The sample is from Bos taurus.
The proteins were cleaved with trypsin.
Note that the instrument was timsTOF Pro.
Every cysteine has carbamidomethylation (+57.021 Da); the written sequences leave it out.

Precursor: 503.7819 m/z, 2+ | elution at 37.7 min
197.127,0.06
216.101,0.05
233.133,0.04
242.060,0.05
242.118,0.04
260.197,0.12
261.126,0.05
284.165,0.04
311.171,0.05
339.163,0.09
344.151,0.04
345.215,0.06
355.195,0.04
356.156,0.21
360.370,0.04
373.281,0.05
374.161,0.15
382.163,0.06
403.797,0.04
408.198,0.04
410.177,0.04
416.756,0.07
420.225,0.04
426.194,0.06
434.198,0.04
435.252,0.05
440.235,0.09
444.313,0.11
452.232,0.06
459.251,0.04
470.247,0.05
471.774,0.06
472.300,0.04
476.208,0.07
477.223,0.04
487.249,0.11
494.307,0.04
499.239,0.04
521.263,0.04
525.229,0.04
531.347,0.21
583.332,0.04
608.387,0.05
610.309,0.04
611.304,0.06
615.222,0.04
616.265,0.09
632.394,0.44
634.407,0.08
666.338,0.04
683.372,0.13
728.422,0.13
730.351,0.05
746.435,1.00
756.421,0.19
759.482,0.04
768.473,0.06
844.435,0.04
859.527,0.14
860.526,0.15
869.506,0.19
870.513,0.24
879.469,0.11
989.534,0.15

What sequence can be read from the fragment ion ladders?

The precursor, m/z 503.7819 with charge state 2+, has neutral mass 1005.549 Da.

y ladder as read from the C-terminus, with water plus a proton (19.018) as the base:
y2 260.197: +241.179 = possibly K + L/I
y3 373.281: +113.084 = L/I
y4 444.313: +71.032 = A
y5 531.347: +87.034 = S
y6 632.394: +101.047 = T
y7 746.435: +114.041 = N
y8 859.527: +113.092 = L/I
Delta mass, final y ion to intact peptide (MH+): 147.03 = M(+15.99)

From a start of one proton (1.007), the b ions read from the N-terminal end:
b2 261.126: +260.119 = possibly L/I + M(+15.99), or P + Y
b4 476.208: +215.082 = possibly N + T, or Q + S

So far the sequence reads M[Oxidation]LNTSAL[241.179 Da], with masses in place of the unread parts. Each L may be isoleucine.

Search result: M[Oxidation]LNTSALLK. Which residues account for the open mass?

LK accounts for the 241.179 gap (calc. 241.179).
Calculated mass 1005.553 Da; observed 1005.549 Da.

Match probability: 99%
Explained peaks:
y2 +LK 260.197
y3 +L 373.281
y4 +A 444.313
y5 +S 531.347
y6 +T 632.394
y7 +N 746.435
y8 +L 859.527
b2 +M[Oxidation]L 261.126
b4 +NT 476.208
y7-H2O 728.422
b2-CH4SO 197.127
b3-CH4SO 311.171
b6-H2O 616.265
b7-CH4SO 683.372
b7-NH3 730.351
a2 233.133
y8 isotope 860.526